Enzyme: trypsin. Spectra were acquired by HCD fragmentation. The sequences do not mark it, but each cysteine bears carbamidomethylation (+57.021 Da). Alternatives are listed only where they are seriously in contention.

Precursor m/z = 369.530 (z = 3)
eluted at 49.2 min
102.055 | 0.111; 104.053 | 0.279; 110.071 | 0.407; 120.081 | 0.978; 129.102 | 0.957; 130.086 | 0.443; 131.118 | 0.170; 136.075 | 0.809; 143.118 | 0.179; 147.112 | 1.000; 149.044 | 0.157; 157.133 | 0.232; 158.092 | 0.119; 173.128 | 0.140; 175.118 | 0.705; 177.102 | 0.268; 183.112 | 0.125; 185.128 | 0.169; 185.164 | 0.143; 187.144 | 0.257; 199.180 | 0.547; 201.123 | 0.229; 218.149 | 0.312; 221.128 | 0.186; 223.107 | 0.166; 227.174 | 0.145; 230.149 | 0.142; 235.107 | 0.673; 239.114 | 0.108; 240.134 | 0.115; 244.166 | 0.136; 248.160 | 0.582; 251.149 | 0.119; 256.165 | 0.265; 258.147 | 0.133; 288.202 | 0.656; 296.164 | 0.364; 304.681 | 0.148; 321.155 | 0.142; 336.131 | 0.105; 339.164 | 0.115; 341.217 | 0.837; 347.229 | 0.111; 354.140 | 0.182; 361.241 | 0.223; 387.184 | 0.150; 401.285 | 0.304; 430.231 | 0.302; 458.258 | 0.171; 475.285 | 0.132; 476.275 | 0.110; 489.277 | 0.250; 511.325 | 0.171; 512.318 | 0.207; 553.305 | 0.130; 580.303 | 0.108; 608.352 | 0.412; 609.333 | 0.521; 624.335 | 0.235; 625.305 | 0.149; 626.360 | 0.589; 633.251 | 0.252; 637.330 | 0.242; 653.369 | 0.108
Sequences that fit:
1. KEEMDLITK, 0.99
Share of listed intensity explained: 23%; Bond coverage: 6 of 8; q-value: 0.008; Order not shown by the fragments: K1-E2, M4-D5
Peak assignments:
147.112 → y1
248.160 → y2
361.241 → y3
258.147 → b2
387.184 → b3
633.251 → b5
129.102 → y1-H2O
130.086 → y1-NH3
240.134 → b2-H2O
230.149 → a2
102.055 → E immonium
104.053 → M immonium